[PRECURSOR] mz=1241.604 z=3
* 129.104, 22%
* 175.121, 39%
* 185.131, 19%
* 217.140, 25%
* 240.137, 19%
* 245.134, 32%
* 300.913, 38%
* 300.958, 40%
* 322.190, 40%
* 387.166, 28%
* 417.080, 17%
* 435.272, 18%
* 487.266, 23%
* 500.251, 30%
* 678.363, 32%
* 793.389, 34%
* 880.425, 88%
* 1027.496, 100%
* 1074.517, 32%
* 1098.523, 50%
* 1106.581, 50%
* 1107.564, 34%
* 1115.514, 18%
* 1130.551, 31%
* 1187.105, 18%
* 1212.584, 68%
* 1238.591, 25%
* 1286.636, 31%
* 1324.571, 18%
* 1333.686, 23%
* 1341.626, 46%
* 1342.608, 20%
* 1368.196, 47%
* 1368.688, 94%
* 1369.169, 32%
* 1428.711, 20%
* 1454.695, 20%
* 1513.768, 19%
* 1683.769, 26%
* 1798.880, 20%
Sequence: LMIEKPFGTSYTTAEELQNDLENAFSDDQLFR (confidence 99%)
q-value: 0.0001
Peak labels:
  1027.496 y8
  1368.688 b12
  880.425 y7
  1212.584 y10
  1098.523 y9
  1341.626 y11
  322.190 y2
  175.121 y1
  793.389 y6
  245.134 b2
  678.363 y5
  1683.769 y14
  217.140 a2
  487.266 b4
  1798.880 b16
  1454.695 y12
  435.272 y3
  1324.571 y11-NH3

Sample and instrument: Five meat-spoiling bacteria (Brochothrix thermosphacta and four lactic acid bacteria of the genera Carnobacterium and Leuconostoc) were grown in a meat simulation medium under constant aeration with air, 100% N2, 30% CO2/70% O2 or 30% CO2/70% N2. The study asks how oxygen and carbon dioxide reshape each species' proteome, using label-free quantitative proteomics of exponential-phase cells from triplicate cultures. enzyme=trypsin. Data were collected with HCD fragmentation on Q Exactive HF-X.